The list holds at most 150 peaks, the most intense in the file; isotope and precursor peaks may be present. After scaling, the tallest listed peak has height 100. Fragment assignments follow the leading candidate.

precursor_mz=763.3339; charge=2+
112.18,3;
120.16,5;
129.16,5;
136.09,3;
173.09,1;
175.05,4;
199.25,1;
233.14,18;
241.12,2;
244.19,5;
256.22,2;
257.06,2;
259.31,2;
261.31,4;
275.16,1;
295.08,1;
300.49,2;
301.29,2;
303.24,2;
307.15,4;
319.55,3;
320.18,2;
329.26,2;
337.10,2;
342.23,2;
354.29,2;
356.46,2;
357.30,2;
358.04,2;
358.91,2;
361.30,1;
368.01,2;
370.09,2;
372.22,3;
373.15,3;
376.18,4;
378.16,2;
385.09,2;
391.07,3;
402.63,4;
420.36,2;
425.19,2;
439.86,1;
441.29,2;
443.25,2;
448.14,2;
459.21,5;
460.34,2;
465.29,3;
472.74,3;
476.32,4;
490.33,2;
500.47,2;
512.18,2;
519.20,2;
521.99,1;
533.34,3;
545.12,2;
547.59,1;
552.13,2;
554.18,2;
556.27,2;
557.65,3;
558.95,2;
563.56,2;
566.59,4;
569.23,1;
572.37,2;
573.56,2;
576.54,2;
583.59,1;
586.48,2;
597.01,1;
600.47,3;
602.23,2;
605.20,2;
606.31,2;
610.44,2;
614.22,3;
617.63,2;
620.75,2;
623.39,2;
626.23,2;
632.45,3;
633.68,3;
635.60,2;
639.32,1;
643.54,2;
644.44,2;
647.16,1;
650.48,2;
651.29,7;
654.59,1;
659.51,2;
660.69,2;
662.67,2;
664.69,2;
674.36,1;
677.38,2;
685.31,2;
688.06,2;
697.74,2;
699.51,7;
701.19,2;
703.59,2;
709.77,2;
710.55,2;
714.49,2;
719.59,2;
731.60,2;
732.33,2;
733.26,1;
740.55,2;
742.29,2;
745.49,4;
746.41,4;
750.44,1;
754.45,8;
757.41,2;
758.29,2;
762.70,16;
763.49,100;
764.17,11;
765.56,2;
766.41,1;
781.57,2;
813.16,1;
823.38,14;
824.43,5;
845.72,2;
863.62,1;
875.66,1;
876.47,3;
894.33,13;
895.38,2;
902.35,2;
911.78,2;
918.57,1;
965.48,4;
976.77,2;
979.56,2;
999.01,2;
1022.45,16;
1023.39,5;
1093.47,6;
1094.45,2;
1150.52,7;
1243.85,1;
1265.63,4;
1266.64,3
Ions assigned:
ion	m/z
imm(F)	120.16
y1-H2O	129.16
a2	233.14
y2	307.15
b3	376.18
y3	378.16
y4	465.29
a5	476.32
a6	533.34
b7-H2O	614.22
y6	651.29
b8-H2O	685.31
p-H2O++	754.45
y8	823.38
y8 13C	824.43
y9	894.33
y9 13C	895.38
y10	965.48
y11	1022.45
y11 13C	1023.39
y12	1093.47
y12 13C	1094.45
y13	1150.52
Candidate sequences: {"LFDGAGAAGDGESAC[Carbamidomethyl]K": "confident"}
Mods: carbamidomethylation on C15; Molecular formula: C62H96N18O25S; Intensity explained: 27%; Bonds covered: 10 of 15; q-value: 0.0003; Order not shown by the fragments: L1-D3, G9-D10, G11-E12, C15-K16

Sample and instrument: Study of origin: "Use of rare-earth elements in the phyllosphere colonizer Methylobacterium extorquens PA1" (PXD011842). The sample comes from Methylorubrum extorquens PA1. Recorded for this sample: strain: PA1; material: bacterial cells. enzyme=trypsin. Acquisition details: instrument Orbitrap Fusion, fragmentation HCD. Fragment tolerance: 0.5 m/z.